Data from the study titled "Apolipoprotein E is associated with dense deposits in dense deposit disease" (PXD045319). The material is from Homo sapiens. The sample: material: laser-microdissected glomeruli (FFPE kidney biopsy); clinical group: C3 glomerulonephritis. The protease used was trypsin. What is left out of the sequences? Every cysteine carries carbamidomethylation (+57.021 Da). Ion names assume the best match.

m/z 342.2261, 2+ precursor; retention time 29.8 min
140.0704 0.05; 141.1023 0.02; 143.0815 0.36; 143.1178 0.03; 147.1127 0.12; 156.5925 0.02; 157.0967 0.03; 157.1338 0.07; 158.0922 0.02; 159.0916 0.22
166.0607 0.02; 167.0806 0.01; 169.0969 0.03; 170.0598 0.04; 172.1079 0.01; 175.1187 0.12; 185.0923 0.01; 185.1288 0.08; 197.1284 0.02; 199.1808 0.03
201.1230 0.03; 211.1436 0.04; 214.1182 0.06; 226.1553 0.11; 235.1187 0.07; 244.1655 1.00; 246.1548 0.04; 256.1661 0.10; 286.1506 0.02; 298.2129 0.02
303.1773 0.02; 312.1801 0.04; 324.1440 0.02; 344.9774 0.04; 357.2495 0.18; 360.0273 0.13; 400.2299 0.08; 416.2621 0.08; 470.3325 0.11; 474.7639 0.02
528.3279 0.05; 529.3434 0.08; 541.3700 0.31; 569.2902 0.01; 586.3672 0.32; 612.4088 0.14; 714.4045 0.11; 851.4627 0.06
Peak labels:
b_2+	143.08
y_1+	147.11
AL-CO internal	157.13
AL internal	185.13
LP internal	211.14
b_3+	214.12
y_2-H2O+	226.16
y_2+	244.17
AAL internal	256.17
ALL internal	298.21
y_3+	357.25
y_4+	470.33
y_5+	541.37
y_6+	612.41
Candidates:
1) AAALLPK 99%
PTMs: none
Molecular formula: C32H58N8O8
Theoretical neutral mass: 682.4378 Da
Matched intensity: 59%
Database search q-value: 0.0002
Source protein: Bifunctional heparan sulfate N-deacetylase/N-sulfotransferase 1 (NDST1, P52848)
Position in protein: 690-696
Observed mass: 682.438 Da